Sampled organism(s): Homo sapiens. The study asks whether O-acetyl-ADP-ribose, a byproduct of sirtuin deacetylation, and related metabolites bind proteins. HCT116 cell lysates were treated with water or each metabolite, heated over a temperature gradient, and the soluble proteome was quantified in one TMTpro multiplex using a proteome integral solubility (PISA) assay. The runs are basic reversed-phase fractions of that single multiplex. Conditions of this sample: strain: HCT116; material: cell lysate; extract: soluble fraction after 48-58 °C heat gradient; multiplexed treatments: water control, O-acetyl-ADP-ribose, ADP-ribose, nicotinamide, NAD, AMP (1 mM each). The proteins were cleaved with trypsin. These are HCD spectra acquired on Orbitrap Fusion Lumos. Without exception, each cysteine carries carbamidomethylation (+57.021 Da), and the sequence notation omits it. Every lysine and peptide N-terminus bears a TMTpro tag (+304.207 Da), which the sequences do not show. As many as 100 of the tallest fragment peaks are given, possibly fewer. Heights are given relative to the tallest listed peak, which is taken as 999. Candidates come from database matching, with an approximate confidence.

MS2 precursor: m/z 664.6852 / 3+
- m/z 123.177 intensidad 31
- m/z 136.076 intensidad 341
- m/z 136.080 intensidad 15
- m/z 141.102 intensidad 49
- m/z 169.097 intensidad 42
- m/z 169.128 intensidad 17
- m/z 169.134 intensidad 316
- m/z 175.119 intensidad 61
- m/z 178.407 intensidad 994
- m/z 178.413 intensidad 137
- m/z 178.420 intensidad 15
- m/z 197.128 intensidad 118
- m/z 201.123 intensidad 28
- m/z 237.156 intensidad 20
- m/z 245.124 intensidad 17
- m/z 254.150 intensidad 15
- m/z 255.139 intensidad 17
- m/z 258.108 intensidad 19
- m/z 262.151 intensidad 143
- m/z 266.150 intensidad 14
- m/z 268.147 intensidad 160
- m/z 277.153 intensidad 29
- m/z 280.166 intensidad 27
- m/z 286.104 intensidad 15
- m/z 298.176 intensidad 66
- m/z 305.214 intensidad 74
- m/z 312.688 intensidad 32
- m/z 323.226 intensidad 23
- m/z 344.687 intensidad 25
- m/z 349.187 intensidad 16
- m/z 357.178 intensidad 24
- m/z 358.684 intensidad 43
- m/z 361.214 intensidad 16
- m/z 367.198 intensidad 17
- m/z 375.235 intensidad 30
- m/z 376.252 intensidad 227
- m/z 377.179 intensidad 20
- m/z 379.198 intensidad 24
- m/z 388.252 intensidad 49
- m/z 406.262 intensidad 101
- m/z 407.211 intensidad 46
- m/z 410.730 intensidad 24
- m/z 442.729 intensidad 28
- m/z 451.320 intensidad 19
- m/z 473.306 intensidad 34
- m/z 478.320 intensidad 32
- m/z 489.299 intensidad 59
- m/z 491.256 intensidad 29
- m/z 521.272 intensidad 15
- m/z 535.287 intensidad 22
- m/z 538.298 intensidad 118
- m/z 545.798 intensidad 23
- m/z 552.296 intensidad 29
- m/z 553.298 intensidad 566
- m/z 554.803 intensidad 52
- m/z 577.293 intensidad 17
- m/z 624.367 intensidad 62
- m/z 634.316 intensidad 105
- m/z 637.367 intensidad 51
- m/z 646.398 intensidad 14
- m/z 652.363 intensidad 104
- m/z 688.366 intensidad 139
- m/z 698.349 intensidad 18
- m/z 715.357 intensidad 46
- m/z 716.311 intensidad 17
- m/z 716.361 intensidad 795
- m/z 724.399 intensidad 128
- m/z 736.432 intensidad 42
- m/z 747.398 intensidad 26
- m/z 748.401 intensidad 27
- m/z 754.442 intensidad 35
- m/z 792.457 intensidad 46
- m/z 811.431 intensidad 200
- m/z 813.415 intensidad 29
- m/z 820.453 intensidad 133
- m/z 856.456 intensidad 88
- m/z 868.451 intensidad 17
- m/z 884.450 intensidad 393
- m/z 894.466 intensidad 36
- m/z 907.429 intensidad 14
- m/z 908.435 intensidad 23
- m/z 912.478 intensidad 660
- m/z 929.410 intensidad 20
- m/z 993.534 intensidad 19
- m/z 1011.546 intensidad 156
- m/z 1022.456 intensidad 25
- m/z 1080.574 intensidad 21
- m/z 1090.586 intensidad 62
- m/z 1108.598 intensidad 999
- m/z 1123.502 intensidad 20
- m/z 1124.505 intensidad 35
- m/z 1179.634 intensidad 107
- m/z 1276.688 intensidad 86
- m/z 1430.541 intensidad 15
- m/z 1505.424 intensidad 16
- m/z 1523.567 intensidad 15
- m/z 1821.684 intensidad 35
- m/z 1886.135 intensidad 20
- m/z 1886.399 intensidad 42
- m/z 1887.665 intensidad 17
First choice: TM[+15.9949]YPAPVTSSVYLSR, 0.99
Error: -1.0 ppm
Matched intensity: 69%
Bonds covered: 14 of 14
From protein: Elongator complex protein 1 (ELP1, O95163)
Position in protein: 795-809
Precursor neutral mass: 1991.034 Da
Order taken from the database: none
Peak labels: immonium Y (136.08); int(PA-28) (141.10); int(PA) (169.10); int(PV-28) (169.13); y1 (175.12); int(PV) (197.13); int(VT) (201.12); y2-17 (245.12); y2 (262.15); int(PAP) (266.15); int(YL) (277.15); int(PVT-18) (280.17); int(PVT) (298.18); cleaved tag (305.21); y3 (375.24); b1 (406.26); b2-64 (489.30); y4-17 (521.27); b2-18 (535.29); y4 (538.30); y10-18^2 (545.80); b2 (553.30); y10^2 (554.80); y5 (637.37); b3-64 (652.36); a3 (688.37); b3-18 (698.35); b3 (716.36); y6 (724.40); y7 (811.43); b4 (813.42); b5-64 (820.45); a5 (856.46); b5 (884.45); y8-18 (894.47); y8 (912.48); y9-18 (993.53); y9 (1011.55); b7 (1080.57); y10-18 (1090.59); y10 (1108.60); y11 (1179.63); y12 (1276.69)